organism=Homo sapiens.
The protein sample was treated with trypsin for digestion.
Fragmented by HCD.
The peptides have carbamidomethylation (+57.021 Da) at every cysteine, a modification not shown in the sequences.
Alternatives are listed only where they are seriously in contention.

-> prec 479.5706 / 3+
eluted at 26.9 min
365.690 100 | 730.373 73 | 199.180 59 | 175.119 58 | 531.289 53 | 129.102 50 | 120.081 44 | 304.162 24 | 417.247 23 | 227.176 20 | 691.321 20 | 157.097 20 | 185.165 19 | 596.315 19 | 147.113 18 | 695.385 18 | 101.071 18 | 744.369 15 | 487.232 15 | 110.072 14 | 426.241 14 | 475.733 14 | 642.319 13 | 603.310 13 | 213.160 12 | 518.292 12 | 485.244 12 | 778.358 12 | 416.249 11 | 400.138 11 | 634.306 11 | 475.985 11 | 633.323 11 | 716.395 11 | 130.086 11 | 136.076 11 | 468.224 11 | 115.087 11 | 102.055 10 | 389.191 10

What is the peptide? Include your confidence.
KPCTFGSQNLER
Match confidence: 0.99

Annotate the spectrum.
175.119: y1
304.162: y2
417.247: y3
531.289: y4
475.733: y8++
487.232: b4
634.306: b5
691.321: b6
778.358: b7
642.319: y5-NH3
101.071: imm(Q)
102.055: imm(E)
120.081: imm(F)

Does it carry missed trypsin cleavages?
Zero.

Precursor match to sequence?
Expected m/z 479.5699; deviation +1.5 ppm.

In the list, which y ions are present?
y1, y2, y3, y4 and y8.

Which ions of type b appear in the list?
b4, b5, b6 and b7.